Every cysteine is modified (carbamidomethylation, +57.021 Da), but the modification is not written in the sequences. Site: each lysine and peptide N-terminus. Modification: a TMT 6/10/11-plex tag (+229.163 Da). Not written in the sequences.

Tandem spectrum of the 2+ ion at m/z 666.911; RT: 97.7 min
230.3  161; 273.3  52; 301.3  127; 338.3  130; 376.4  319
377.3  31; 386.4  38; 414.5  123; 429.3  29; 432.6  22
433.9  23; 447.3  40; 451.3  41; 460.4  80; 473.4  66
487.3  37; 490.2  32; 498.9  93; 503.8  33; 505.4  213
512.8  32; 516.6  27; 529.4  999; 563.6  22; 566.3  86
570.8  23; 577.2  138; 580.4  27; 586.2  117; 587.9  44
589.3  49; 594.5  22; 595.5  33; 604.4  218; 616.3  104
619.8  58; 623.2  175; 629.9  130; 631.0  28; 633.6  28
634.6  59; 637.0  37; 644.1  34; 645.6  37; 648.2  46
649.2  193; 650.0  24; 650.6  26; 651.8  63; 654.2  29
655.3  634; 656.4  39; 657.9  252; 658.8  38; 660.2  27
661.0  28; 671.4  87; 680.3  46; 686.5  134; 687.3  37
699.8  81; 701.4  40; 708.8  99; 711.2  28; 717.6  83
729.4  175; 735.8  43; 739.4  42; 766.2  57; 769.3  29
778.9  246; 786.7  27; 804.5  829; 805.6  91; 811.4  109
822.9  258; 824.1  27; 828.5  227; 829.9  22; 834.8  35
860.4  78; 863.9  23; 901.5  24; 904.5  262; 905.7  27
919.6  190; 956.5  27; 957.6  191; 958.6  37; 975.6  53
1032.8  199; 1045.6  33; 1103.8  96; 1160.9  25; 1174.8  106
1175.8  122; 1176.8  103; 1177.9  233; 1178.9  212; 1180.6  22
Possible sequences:
- ALDSLVEK: high, 99%
Matched intensity: 43%
Cleavages seen: 7 of 7
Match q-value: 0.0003
From protein: ISWI chromatin-remodeling complex ATPase CHR17 (PAPYR_5612, A0ABQ8UHC0)
Observed mass: 1331.807 Da
Explained peaks:
ion	m/z
b3	529.4
y5	804.5
y1	376.4
precursor-H2O 2+	657.9
b6	828.5
y3	604.4
y2	505.4
y7	1032.8
b7	957.6
y6	919.6
b5	729.4
b1	301.3
b2	414.5
b4	616.3
y5 isotope	805.6
y4	717.6
y6 2+	460.4
a1	273.3
a2	386.4
b7 isotope	958.6
y1 isotope	377.3

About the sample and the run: The analysed material came from Paratrimastix pyriformis. The sample: material: cells; tmt channels: differential centrifugation subcellular fractions (LOPIT). Digested with trypsin. Data were collected with CID fragmentation on Orbitrap Fusion. MS2 resolution: low (0.5 m/z tolerance).